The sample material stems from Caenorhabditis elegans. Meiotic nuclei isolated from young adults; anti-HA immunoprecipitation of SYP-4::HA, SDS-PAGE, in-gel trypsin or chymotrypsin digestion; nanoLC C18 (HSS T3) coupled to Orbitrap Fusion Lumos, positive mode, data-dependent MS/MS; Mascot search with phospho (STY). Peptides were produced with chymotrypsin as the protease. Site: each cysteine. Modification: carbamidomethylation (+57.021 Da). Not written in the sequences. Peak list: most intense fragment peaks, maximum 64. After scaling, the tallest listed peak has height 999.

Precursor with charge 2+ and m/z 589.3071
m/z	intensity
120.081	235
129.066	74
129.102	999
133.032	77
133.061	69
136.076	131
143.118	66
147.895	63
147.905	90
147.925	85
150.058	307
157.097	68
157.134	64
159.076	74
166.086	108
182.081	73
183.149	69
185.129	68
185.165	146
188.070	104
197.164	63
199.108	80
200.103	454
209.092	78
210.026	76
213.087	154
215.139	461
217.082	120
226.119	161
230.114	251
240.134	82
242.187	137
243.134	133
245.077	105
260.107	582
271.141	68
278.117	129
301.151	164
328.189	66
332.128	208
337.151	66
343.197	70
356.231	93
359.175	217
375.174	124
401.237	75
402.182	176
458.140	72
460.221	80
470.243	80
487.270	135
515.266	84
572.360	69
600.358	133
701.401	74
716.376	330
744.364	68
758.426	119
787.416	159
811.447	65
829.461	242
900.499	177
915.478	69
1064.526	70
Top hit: IKNMITGAAQM
P(correct): 0.99
Modifications: none; Elemental formula: C49H88N14O15S2; Explained intensity: 44%; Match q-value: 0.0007; Peptide ends: one end was not made by the enzyme; Order taken from the database: none
Peak identities:
260.107  y2-18
200.103  internal GAA
150.058  y1
230.114  internal TGA
829.461  b8
359.175  internal NMI
332.128  y3-17
900.499  b9
402.182  y4-18
301.151  internal TGAA
242.187  b2
487.270  b4
600.358  b5
278.117  y2
758.426  b7
356.231  b3
460.221  internal NMIT
470.243  b4-17
701.401  b6
1064.526  y10
343.197  internal ITGA
572.360  a5
271.141  internal AAQ
811.447  b8-18